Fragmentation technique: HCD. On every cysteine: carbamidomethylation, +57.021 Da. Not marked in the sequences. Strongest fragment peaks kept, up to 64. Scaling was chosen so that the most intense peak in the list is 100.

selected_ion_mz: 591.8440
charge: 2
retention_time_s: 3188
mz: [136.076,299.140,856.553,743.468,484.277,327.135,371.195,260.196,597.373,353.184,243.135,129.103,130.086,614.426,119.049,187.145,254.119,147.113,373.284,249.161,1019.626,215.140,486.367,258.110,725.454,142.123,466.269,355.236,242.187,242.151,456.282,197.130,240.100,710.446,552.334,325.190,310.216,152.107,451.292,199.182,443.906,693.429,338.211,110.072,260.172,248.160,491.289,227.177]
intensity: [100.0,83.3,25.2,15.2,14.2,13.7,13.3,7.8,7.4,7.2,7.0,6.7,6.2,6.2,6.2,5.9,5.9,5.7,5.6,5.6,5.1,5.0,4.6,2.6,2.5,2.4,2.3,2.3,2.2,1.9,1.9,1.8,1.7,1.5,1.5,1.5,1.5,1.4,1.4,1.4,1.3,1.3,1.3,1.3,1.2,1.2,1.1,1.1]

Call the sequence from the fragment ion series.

The neutral mass of the precursor (m/z 591.8440, 2+) is 1181.673 Da.

y ladder, read from the C-terminal end, beginning with water plus a proton (19.018):
y1 147.113: +128.095 = K
y2 260.196: +113.083 = L/I
y3 373.284: +113.088 = L/I
y4 486.367: +113.083 = L/I
y5 614.426: +128.059 = Q
y6 743.468: +129.042 = E
y7 856.553: +113.085 = L/I
y8 1019.626: +163.073 = Y
Delta (MH+ - last y): 163.05 = Y

The peptide comes out as YYLEQLILK, calculated mass 1181.670 Da. Telling L from I takes more than these masses.

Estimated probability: 0.99
Fragment annotation: [(136.076, "imm. Y"), (299.140, "a2"), (856.553, "y7"), (743.468, "y6"), (484.277, "int LEQL"), (327.135, "b2"), (371.195, "int LEQ"), (260.196, "y2"), (353.184, "int LEQ-18"), (243.135, "int LE"), (129.103, "y1-18"), (130.086, "y1-17"), (614.426, "y5"), (147.113, "y1"), (373.284, "y3"), (1019.626, "y8"), (215.140, "int LE-28"), (486.367, "y4"), (258.110, "int EQ"), (725.454, "y6-18"), (355.236, "int QLI"), (242.187, "y2-18"), (242.151, "int QL"), (240.100, "int EQ-18"), (199.182, "int LI-28"), (227.177, "int LI")]